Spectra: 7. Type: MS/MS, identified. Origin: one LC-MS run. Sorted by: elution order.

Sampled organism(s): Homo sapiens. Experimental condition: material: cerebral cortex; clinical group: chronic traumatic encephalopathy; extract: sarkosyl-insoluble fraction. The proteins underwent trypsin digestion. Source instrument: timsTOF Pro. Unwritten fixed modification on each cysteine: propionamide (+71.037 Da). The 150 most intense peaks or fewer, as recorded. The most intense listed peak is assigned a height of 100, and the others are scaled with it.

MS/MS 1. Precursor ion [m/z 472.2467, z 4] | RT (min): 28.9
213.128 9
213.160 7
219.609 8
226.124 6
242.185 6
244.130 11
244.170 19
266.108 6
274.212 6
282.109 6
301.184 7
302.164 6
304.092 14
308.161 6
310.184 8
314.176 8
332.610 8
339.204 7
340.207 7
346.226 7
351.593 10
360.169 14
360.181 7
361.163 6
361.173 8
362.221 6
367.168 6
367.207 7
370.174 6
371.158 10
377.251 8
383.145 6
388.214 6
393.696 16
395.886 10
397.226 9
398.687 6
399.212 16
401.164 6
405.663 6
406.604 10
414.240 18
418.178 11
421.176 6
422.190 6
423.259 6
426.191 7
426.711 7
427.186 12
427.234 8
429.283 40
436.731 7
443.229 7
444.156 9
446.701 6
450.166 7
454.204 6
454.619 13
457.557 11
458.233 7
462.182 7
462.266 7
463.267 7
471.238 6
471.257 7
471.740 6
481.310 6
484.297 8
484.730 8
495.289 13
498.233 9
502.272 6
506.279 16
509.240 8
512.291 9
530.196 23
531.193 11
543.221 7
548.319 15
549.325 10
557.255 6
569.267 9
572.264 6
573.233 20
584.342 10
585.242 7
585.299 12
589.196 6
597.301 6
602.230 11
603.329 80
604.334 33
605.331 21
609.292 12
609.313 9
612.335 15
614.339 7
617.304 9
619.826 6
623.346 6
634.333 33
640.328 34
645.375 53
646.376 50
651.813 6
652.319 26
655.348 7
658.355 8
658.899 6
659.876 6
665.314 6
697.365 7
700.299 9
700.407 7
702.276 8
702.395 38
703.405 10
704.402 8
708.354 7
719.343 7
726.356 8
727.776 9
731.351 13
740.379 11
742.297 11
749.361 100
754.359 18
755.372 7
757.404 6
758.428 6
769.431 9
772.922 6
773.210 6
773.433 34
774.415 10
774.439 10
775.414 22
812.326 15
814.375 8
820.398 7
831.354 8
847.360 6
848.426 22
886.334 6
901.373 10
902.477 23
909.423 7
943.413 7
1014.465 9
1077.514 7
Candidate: AVGDKLPECEAVCGKPK
Estimated confidence: high
Theoretical neutral mass: 1884.9438 Da; Bond coverage: 7 of 16
Labelled peaks:
302.164,y_5++
429.283,y_4+
443.229,y_8-NH3++
584.342,b_6+
603.329,y_5+
604.334,y_5+ isotope
651.813,y_11++
702.395,y_6+
708.354,y_12++
773.433,y_7+
774.439,y_7+ isotope
902.477,y_8+

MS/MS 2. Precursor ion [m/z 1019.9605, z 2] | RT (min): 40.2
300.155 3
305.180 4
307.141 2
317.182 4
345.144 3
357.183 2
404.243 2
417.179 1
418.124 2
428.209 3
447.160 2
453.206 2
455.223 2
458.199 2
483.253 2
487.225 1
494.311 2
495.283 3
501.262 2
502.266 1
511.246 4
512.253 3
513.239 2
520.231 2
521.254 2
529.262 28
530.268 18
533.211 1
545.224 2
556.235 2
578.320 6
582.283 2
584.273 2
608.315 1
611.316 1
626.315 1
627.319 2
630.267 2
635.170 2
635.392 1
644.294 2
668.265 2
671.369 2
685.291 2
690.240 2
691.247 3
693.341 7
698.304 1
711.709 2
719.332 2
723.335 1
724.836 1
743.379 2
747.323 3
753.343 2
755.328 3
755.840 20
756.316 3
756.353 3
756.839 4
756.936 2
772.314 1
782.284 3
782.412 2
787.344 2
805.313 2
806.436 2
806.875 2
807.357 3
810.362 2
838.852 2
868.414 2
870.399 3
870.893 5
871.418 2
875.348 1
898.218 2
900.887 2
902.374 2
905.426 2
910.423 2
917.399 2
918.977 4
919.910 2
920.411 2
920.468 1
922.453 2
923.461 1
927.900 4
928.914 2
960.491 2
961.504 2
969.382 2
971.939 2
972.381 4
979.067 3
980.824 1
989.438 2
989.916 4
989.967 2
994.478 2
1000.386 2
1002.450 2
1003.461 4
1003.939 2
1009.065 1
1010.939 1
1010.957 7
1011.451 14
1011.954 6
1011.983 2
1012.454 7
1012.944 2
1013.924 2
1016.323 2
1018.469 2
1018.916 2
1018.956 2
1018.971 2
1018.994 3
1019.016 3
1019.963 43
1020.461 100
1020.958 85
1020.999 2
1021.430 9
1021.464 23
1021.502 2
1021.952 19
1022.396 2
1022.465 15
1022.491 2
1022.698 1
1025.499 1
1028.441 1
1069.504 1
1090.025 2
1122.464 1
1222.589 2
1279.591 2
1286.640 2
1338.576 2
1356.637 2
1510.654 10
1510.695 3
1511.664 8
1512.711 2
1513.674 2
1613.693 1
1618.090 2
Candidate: ALDQTPGSSM[Oxidation]DNLDSSVTGK
Estimated confidence: fairly high
Theoretical neutral mass: 2037.9161 Da; Bond coverage: 11 of 19; Source protein: Roundabout homolog 2 (ROBO2, Q9HCK4)
Labelled peaks:
300.155,b_3+
305.180,y_3+
404.243,y_4+
428.209,b_4+
501.262,a_5+
502.266,a_5+ isotope
511.246,b_5-H2O+
529.262,b_5+
530.268,b_5+ isotope
578.320,y_6+
608.315,b_6-H2O+
626.315,b_6+
693.341,y_7+
698.304,y_14-H2O++
747.323,y_15-NH3++
753.343,b_8-NH3+
755.840,y_15++
806.436,y_8+
870.399,y_17++
870.893,y_17++ isotope
920.468,y_9+
927.900,y_18++
1010.957,parent-H2O++
1011.451,parent-NH3++
1011.954,parent-NH3++ isotope
1012.454,parent-NH3++ 2nd isotope
1019.963,parent++
1020.461,parent++ isotope
1020.958,parent++ 2nd isotope
1021.464,parent++ 3rd isotope
1338.576,y_13-H2O+
1510.654,y_15+
1511.664,y_15+ isotope

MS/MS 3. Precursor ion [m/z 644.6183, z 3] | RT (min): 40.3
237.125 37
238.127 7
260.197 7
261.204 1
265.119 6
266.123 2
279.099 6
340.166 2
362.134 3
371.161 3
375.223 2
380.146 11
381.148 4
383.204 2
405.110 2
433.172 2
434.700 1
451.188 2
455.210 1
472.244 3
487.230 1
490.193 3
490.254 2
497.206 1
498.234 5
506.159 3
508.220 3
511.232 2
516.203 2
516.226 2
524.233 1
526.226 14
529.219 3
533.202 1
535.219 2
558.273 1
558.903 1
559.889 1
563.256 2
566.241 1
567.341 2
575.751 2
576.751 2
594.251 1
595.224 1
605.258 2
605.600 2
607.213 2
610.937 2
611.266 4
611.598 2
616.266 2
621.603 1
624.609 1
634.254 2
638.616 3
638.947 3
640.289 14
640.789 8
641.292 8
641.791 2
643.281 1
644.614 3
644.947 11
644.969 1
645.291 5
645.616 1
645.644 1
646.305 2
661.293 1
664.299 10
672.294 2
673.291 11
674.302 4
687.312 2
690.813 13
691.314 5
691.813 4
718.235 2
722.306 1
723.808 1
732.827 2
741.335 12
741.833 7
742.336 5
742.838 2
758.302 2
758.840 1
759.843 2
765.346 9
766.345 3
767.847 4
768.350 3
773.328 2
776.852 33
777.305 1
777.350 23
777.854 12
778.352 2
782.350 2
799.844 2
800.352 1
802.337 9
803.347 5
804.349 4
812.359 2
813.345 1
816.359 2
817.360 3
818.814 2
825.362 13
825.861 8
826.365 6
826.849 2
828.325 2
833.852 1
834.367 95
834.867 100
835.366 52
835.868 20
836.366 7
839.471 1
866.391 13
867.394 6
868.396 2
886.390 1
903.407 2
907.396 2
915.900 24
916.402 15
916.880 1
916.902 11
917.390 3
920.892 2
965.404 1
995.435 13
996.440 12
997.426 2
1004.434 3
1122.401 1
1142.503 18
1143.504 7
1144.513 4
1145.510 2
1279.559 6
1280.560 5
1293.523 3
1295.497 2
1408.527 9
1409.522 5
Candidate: TYDATTHFETTCDDIK
Estimated confidence: high
Theoretical neutral mass: 1930.8255 Da; Bond coverage: 14 of 15; Source protein: Rab GDP dissociation inhibitor beta (GDI2, P50395)
Labelled peaks:
237.125,a_2+
238.127,a_2+ isotope
260.197,y_2+
265.119,b_2+
266.123,b_2+ isotope
279.099,internal-YD
362.134,b_3-H2O+
375.223,y_3+
380.146,b_3+
381.148,b_3+ isotope
405.110,internal-CDD
433.172,b_4-H2O+
451.188,b_4+
472.244,y_4-H2O+
487.230,internal-TTHF
490.254,y_4+
506.159,internal-TCDD
610.937,y_15+++
638.616,parent-H2O+++
638.947,parent-H2O+++ isotope
640.289,y_10++
640.789,y_10++ isotope
641.292,y_10++ 2nd isotope
641.791,y_10++ 3rd isotope
644.614,parent+++
664.299,y_5+
690.813,y_11++
691.314,y_11++ isotope
691.813,y_11++ 2nd isotope
732.827,y_12-NH3++
741.335,y_12++
741.833,y_12++ isotope
742.336,y_12++ 2nd isotope
742.838,y_12++ 3rd isotope
765.346,y_6+
766.345,y_6+ isotope
767.847,y_13-H2O++
768.350,y_13-H2O++ isotope
776.852,y_13++
777.350,y_13++ isotope
777.854,y_13++ 2nd isotope
778.352,y_13++ 3rd isotope
825.362,y_14-H2O++
825.861,y_14-H2O++ isotope
826.365,y_14-H2O++ 2nd isotope
834.367,y_14++
834.867,y_14++ isotope
835.366,y_14++ 2nd isotope
835.868,y_14++ 3rd isotope
866.391,y_7+
867.394,y_7+ isotope
868.396,y_7+ 2nd isotope
907.396,y_15-NH3++
915.900,y_15++
916.402,y_15++ isotope
916.902,y_15++ 2nd isotope
995.435,y_8+
996.440,y_8+ isotope
1142.503,y_9+
1143.504,y_9+ isotope
1144.513,y_9+ 2nd isotope
1145.510,y_9+ 3rd isotope
1279.559,y_10+
1280.560,y_10+ isotope

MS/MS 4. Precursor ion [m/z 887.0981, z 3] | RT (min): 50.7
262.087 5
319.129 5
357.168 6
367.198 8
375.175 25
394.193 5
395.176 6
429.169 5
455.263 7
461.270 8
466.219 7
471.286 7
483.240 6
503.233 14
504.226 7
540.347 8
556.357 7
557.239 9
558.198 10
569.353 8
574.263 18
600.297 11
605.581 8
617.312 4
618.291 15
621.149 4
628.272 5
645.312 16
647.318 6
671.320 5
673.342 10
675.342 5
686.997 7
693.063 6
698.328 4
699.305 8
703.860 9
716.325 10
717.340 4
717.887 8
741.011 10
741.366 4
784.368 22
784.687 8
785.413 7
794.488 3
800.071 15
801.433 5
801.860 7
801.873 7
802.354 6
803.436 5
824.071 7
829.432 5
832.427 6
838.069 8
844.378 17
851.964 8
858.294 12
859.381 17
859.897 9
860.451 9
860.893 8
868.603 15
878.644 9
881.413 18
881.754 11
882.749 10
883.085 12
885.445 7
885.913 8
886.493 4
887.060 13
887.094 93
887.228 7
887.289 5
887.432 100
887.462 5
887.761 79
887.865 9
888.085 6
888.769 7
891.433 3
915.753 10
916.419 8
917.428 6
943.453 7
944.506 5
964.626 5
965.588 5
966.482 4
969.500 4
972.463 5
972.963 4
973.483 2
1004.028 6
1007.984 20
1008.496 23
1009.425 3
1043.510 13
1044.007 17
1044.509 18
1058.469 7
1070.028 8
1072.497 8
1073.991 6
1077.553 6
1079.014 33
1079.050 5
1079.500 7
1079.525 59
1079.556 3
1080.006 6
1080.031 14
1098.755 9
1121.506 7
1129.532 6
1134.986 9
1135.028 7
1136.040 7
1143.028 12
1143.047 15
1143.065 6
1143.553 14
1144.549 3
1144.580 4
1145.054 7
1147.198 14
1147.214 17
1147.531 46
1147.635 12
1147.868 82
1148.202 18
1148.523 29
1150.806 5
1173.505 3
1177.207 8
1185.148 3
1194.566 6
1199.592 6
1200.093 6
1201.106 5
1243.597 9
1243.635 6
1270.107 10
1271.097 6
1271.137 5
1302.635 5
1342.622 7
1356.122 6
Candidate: CSLQAAAILDANDAHQTETSSSQVK
Estimated confidence: fairly high
Theoretical neutral mass: 2658.2555 Da; Bond coverage: 12 of 24; Source protein: Signal recognition particle subunit SRP68 (SRP68, Q9UHB9)
Labelled peaks:
262.087,b_2+
375.175,b_3+
461.270,y_4+
503.233,b_4+
557.239,b_5-NH3+
574.263,b_5+
617.312,y_6-H2O+
628.272,b_6-NH3+
645.312,b_6+
698.328,b_7-H2O+
699.305,b_7-NH3+
716.325,b_7+
801.873,y_15++
829.432,b_8+
859.381,y_16++
881.413,parent-NH3+++
881.754,parent-NH3+++ isotope
887.094,parent+++
887.432,parent+++ isotope
887.761,parent+++ 2nd isotope
966.482,y_9+
972.463,y_18++
972.963,y_18++ isotope
1007.984,y_19++
1043.510,y_20++
1044.007,y_20++ isotope
1044.509,y_20++ 2nd isotope
1070.028,y_21-H2O++
1079.014,y_21++
1134.986,b_22-NH3++
1143.047,y_22++
1143.553,y_22++ isotope
1199.592,y_23++
1200.093,y_23++ isotope
1302.635,y_12+

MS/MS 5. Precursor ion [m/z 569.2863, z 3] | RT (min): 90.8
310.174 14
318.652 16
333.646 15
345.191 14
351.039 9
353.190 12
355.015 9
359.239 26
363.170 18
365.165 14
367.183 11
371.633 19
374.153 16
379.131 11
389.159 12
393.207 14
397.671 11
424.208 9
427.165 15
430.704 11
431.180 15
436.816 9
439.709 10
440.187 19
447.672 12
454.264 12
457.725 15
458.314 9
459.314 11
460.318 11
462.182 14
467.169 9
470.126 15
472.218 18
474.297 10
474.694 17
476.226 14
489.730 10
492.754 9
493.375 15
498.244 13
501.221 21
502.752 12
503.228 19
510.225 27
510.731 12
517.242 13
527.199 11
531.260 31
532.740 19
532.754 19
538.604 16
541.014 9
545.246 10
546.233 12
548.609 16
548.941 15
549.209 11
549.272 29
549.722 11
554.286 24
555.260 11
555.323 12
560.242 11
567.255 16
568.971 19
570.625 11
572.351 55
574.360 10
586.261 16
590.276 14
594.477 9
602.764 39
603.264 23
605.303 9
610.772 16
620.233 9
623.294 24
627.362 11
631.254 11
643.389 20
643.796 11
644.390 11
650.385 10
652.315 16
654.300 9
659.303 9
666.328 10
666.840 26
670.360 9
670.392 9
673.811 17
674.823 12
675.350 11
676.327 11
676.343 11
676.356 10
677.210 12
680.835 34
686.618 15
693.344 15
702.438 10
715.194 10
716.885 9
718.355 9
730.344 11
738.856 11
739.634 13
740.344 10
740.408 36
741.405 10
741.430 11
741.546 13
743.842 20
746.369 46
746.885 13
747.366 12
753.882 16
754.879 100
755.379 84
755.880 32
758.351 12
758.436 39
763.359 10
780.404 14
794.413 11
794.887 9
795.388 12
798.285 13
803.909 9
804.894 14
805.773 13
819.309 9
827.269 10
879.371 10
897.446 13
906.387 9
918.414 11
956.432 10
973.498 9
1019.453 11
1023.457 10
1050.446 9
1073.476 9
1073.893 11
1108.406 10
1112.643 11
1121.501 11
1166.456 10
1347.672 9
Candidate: KTQSSGSGQGSEAPEKK
Estimated confidence: fairly high
Theoretical neutral mass: 1704.8279 Da; Bond coverage: 7 of 16; Source protein: Otoferlin (OTOF, Q9HC10)
Labelled peaks:
367.183,b_8++
503.228,b_11++
555.323,y_5-NH3+
572.351,y_5+
659.303,b_7-NH3+
674.823,y_14++
676.327,b_7+
730.344,y_15-NH3++
738.856,y_15++
918.414,b_10+
973.498,y_9+

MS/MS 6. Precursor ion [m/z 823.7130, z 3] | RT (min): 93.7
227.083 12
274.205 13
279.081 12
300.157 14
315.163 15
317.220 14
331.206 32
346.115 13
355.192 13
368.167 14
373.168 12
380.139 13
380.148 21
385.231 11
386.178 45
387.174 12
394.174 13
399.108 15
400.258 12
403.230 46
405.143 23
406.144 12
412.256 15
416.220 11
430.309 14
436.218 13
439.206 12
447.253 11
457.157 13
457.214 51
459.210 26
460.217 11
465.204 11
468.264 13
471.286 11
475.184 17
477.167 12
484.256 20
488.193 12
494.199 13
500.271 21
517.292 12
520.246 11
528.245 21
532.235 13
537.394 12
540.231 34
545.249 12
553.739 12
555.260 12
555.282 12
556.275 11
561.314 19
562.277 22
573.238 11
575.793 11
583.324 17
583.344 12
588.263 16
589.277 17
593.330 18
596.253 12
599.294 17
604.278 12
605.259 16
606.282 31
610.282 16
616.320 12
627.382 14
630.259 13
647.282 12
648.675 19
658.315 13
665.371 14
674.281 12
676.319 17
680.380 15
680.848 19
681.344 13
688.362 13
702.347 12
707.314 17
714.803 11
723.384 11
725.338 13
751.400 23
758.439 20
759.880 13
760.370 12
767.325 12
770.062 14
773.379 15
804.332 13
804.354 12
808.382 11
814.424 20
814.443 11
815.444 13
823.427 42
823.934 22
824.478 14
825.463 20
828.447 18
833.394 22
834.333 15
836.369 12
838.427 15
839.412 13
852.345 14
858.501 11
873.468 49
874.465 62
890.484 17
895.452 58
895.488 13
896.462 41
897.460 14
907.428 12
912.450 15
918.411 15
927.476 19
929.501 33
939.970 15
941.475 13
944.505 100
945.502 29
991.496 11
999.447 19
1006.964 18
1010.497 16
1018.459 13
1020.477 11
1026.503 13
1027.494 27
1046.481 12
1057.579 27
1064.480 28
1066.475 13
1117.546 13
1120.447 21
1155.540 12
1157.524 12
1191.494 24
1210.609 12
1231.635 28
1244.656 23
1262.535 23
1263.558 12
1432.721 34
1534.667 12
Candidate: DLTEFSELEYSEMGSSFSVSPK
Estimated confidence: fairly high
Theoretical neutral mass: 2468.0941 Da; Bond coverage: 10 of 21; Source protein: Reticulon-4 (RTN4, Q9NQC3)
Labelled peaks:
412.256,y_4-H2O+
459.210,b_4+
460.217,b_4+ isotope
500.271,y_5-NH3+
517.292,y_5+
588.263,b_5-H2O+
606.282,b_5+
751.400,y_7+
804.332,b_7-H2O+
838.427,y_8+
895.452,y_9+
896.462,y_9+ isotope
897.460,y_9+ 2nd isotope
1026.503,y_10+
1046.481,b_9-H2O+
1064.480,b_9+
1155.540,y_11+
1534.667,y_14+
Probably co-isolated: TIAECLADELINAAK [z=2] - y_4+ 403.230, b_6+ 702.347, y_7+ 758.439, y_8+ 873.468, y_9+ 944.505, y_11+ 1231.635

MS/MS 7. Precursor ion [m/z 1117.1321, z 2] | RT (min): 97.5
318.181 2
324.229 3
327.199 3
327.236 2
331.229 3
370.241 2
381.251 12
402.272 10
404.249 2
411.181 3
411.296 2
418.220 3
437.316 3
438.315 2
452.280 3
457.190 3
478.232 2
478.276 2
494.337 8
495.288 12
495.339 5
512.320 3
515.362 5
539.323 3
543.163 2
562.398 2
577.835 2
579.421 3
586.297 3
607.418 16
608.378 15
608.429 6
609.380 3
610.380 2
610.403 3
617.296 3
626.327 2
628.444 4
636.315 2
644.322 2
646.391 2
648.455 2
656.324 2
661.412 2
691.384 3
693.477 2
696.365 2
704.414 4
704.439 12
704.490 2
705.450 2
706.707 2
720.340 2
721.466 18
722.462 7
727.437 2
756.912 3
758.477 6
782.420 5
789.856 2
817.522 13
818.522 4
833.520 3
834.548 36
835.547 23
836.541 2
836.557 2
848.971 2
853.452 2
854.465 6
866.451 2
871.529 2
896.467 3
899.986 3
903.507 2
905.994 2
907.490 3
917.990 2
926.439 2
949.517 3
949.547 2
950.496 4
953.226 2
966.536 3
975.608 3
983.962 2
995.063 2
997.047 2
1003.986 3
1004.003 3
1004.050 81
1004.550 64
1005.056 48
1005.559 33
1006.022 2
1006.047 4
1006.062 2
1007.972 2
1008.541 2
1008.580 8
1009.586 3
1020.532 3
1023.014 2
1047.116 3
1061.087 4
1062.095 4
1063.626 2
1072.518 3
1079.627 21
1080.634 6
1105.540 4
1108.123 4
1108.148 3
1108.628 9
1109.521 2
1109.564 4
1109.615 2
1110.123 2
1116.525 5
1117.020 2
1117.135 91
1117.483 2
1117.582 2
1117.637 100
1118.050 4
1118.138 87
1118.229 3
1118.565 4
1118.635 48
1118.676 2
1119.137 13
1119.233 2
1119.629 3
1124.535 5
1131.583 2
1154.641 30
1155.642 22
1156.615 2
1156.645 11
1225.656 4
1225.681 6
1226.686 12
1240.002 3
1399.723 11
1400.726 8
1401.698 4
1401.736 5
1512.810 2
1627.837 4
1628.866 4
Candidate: LLPIGLNICAPGDQELIALAK
Estimated confidence: high
Theoretical neutral mass: 2232.2552 Da; Bond coverage: 13 of 20; Source protein: Ryanodine receptor 2 (RYR2, Q92736)
Labelled peaks:
324.229,b_3+
331.229,y_3+
381.251,internal-LPIG
402.272,y_4+
411.296,internal-LIAL
437.316,b_4+
494.337,b_5+
495.339,b_5+ isotope
515.362,y_5+
577.835,y_11++
579.421,a_6+
607.418,b_6+
608.378,internal-PIGLNI
609.380,internal-PIGLNI isotope
610.380,internal-PIGLNI 2nd isotope
628.444,y_6+
704.439,b_7-NH3+
721.466,b_7+
756.912,y_14++
817.522,b_8-NH3+
818.522,b_8-NH3+ isotope
834.548,b_8+
835.547,b_8+ isotope
836.557,b_8+ 2nd isotope
995.063,y_19-H2O++
1004.050,y_19++
1004.550,y_19++ isotope
1005.056,y_19++ 2nd isotope
1005.559,y_19++ 3rd isotope
1008.580,b_9+
1009.586,b_9+ isotope
1079.627,b_10+
1080.634,b_10+ isotope
1108.123,parent-H2O++
1108.628,parent-NH3++
1117.135,parent++
1117.637,parent++ isotope
1118.138,parent++ 2nd isotope
1118.635,parent++ 3rd isotope
1154.641,y_11+
1155.642,y_11+ isotope
1156.645,y_11+ 2nd isotope
1225.681,y_12+
1399.723,y_13+
1400.726,y_13+ isotope
1401.736,y_13+ 2nd isotope
1512.810,y_14+